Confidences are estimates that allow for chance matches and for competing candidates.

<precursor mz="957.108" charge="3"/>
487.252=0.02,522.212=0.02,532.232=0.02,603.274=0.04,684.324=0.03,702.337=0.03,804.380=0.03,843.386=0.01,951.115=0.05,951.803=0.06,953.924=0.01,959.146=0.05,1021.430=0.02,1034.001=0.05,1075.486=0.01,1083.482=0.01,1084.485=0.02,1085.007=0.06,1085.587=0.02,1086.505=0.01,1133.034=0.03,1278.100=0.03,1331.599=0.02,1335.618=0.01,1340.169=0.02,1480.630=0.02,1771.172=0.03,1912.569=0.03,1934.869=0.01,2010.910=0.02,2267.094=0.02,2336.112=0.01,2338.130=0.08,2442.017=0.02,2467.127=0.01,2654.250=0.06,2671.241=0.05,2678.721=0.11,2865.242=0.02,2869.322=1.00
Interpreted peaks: 1084.49 (y20++); 2267.09 (y21+); 2338.13 (y22+); 2654.25 (y25+); 532.23 (b5+); 603.27 (b6+); 702.34 (b7+); 1934.87 (y17-H2O+); 1075.49 (y20-H2O++); 684.32 (b7-H2O+); 843.39 (b9-NH3+); 951.12 (p-H2O+++); 2869.32 (p+)
Sequence: SQTSQAVTGGH(ox)TQIQAGSHTETVEQDR [0.15]; SQTSQAVTGGHTQIQAGSH(ox)TETVEQDR [0.15]
Localization is not certain.
Observed mass: 2868.302 Da

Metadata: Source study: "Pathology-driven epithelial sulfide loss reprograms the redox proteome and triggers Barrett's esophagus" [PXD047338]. The biological material was derived from Homo sapiens. The sample was digested using trypsin. Spectra were acquired on timsTOF Pro 2.